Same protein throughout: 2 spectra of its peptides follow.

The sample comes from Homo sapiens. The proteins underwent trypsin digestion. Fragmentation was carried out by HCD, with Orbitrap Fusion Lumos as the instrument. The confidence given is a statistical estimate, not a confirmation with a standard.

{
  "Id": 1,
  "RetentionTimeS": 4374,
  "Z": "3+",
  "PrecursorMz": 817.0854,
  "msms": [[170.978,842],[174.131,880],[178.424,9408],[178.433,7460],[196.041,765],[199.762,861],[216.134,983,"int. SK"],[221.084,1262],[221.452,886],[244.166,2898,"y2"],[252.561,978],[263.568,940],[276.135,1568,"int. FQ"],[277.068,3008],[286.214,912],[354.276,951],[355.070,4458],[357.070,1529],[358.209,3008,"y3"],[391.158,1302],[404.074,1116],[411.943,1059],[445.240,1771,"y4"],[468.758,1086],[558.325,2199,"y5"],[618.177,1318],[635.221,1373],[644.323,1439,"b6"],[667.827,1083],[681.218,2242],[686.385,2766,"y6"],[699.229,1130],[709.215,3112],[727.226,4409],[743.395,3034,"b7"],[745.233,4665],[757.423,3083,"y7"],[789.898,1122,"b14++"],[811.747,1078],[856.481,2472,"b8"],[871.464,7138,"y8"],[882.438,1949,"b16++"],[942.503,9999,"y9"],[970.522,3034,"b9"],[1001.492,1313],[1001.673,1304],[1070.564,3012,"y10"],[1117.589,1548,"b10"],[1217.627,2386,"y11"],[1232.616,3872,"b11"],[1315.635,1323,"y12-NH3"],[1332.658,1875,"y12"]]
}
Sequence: GESKLEVLNFDFQANAQLSNPK, very strong, 99%

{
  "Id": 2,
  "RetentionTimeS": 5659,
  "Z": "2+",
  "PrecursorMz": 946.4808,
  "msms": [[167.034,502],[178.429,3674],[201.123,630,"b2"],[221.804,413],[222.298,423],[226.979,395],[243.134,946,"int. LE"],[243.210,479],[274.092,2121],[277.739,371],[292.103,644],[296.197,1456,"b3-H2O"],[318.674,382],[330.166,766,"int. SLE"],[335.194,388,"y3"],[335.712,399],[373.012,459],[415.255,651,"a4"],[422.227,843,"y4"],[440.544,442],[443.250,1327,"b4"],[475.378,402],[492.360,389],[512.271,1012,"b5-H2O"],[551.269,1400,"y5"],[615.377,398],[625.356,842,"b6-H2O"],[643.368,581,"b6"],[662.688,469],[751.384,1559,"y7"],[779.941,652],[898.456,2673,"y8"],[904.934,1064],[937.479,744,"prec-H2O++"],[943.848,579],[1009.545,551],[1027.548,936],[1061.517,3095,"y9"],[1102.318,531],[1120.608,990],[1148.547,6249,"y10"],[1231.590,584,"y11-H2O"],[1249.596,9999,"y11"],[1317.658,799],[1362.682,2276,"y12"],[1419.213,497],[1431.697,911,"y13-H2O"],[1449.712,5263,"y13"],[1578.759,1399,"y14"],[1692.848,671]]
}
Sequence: LSLESLTSYFSIESSTK, very strong, 99%

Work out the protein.
Apolipoprotein B-100 (APOB, P04114).